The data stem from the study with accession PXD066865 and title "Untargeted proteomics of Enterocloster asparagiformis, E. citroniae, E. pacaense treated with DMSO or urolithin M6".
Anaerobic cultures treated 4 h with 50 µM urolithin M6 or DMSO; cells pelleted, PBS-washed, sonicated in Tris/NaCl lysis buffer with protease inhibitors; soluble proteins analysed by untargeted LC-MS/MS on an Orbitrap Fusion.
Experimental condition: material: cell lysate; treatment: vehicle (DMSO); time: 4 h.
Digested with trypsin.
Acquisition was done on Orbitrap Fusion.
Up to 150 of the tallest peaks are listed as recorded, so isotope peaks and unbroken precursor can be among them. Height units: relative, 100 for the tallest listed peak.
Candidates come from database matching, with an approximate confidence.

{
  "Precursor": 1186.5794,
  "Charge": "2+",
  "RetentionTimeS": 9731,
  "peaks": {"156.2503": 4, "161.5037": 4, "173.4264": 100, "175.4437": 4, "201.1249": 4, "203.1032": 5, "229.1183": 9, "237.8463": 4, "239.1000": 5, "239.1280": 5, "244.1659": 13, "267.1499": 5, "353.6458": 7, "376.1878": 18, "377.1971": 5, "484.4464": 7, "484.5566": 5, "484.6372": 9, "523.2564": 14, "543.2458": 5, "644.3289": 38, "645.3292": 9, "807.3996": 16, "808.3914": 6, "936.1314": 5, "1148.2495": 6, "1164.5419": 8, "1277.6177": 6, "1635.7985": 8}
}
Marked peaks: 244.1659 = y2 +PK, 644.3289 = y6, 807.3996 = y7 +Y, 1164.5419 = y10 +EDL, 1277.6177 = y11 +L, 1635.7985 = y14 +TQE, 229.1183 = b2 +DI, 376.1878 = b3 +F, 523.2564 = b4 +F, 201.1249 = a2, 203.1032 = internal TT, 645.3292 = y6 iso1
Leading candidate: DIFFITTQELEDLYPDSTPK
Match confidence: very likely
Modified residues: none; Elemental formula: C109H162N22O37; Calculated mass: 2371.1471 Da; Error: -1.2 ppm; Cleavages seen: 9 of 19; Species: Enterocloster hominis; Order not fixed by the main ion series: D1-I2, I5-T6, T7-E9, E11-L13, P15-T18, P19-K20